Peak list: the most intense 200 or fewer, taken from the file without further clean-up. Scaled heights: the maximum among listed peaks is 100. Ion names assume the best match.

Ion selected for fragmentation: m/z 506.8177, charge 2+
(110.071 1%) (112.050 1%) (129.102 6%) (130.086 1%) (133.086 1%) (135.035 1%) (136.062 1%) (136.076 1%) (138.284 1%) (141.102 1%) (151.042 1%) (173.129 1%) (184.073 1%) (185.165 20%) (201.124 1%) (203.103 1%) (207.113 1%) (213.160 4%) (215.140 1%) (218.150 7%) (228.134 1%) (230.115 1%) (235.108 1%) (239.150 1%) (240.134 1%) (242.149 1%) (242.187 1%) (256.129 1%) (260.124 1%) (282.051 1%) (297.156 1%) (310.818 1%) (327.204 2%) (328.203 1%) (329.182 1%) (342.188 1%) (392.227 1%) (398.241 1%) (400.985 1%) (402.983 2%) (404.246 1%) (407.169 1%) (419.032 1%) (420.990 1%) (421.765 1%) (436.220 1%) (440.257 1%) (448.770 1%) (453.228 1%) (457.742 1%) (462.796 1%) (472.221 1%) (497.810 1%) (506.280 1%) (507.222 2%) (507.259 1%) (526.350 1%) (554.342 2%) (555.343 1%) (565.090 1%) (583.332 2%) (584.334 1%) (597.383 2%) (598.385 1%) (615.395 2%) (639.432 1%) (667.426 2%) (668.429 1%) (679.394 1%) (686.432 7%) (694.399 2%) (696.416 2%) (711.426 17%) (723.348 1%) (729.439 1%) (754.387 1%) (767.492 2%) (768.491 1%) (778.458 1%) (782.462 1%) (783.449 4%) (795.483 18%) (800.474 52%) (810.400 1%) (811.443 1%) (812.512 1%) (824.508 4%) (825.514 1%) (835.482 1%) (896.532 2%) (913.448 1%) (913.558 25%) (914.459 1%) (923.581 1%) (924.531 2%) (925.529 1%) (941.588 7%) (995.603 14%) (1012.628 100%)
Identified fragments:
  218.150 y2+ +KA
  615.395 y5+ +RIQ
  686.432 y6+ +A
  800.474 y7+ +N
  913.558 y8+ +L
  213.160 b2+ +VL
  327.204 b3+ +N
  398.241 b4+ +A
  554.342 b5+ +R
  667.426 b6+ +I
  795.483 b7+ +Q
  923.581 b8+ +K
  201.124 y2-NH3+
  329.182 y3-NH3+
  783.449 y7-NH3+
  392.227 y7-NH3++
  896.532 y8-NH3+
  448.770 y8-NH3++
  778.458 b7-NH3+
  185.165 a2+
  526.350 a5+
  639.432 a6+
  767.492 a7+
  497.810 precursor-H2O++
  1012.628 precursor+
  228.134 int. LN
  242.149 int. IQ
  342.188 int. NAR
  555.343 b5+ 13C
  668.429 b6+ 13C
  768.491 a7+ 13C
ID: VLNARIQKA
Assignment confidence: 0.99
Formula: C44H81N15O12
Precursor error: +1.9 ppm
Matched intensity: 73%
Bonds covered: 8 of 8
Protein: Mitofusin-2 (MFN2, O95140)
Position in protein: 309-317
Observed mass: 1011.621 Da

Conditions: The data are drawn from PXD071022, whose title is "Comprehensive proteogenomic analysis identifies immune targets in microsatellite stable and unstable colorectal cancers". Source species: Homo sapiens. Experimental condition: material: primary tumor tissue (colon); clinical group: colorectal adenocarcinoma; extract: HLA class I peptides (W6/32 immunoprecipitation). Which protease was used? None; the peptides were measured undigested. Analysis was carried out on Orbitrap Ascend.